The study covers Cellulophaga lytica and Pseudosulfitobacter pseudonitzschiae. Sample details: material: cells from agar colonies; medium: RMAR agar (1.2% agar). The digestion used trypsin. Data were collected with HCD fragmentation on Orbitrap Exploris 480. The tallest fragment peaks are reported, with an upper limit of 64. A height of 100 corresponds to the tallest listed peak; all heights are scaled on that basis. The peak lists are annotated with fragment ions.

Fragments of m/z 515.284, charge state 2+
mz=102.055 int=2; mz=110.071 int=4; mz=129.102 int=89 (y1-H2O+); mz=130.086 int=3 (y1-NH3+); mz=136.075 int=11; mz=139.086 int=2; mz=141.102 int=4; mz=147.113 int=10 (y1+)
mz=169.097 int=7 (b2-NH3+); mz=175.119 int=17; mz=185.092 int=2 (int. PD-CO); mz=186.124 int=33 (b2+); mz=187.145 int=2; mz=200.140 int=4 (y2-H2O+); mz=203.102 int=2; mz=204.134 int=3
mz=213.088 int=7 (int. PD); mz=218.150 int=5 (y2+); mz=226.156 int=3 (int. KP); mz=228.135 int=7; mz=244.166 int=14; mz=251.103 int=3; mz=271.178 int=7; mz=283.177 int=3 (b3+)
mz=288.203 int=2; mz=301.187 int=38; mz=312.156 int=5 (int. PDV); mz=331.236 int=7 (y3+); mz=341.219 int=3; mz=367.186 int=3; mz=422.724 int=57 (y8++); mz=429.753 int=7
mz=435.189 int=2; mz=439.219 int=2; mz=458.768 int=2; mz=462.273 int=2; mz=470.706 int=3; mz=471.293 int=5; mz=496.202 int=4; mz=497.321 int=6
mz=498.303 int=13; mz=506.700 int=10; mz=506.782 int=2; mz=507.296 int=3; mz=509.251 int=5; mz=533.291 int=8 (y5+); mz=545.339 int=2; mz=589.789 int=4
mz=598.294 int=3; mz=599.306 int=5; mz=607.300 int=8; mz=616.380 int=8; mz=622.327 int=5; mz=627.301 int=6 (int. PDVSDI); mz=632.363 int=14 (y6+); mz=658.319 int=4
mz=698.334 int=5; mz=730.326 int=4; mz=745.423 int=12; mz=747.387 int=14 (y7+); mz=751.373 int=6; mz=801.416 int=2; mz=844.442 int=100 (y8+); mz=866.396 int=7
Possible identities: {"GKPDVSDIAK": "very high"}
Modified residues: none
Chemical formula: C44H76N12O16
Calculated mass: 1028.5502 Da
Backbone bonds with an ion: 7 of 9
From protein: Putative metal-dependent hydrolase (Celly_2704, F0RAF8)
Protein's organism: Cellulophaga lytica
Stretches of unproven order: G1-K2, S6-D7